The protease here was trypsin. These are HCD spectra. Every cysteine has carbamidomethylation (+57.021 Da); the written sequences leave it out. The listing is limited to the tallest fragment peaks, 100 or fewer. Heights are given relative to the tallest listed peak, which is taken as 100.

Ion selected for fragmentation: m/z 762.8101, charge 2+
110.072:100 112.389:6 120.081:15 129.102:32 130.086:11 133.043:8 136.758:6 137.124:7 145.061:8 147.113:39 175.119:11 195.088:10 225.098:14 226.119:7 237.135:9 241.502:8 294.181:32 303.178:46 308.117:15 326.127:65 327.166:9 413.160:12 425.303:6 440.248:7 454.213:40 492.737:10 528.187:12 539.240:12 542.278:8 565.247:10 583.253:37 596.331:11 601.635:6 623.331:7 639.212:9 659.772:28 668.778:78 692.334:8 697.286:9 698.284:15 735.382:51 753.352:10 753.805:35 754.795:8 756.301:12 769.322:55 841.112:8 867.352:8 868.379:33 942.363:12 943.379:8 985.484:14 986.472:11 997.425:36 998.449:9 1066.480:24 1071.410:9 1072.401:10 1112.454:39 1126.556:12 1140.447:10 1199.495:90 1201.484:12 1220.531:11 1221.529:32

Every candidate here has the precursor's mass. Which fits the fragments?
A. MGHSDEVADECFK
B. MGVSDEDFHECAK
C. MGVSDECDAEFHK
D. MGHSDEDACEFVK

It's A: MGHSDEVADECFK. A count of matched b and y ions gives 18 for A, 3 for B, 3 for C and 11 for D.

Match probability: 0.99
Fragment matches: immonium H 110.072; y10 1199.495; y11 2+ 668.778; b3 326.127; y6 769.322; y3 454.213; y9 1112.454; y1 147.113; y4 583.253; y8 997.425; precursor-H2O 2+ 753.805; y7 868.379; y2 294.181; y1-H2O 129.102; y11-H2O 2+ 659.772; immonium F 120.081; y5 698.284; b3-H2O 308.117; int(HS) 225.098; b7 756.301; b9 942.363; b4 413.160; b5 528.187; y1-NH3 130.086; int(GH) 195.088; y4-H2O 565.247; b6-H2O 639.212; b10 1071.410; y12 2+ 697.286; immonium C(cam) 133.043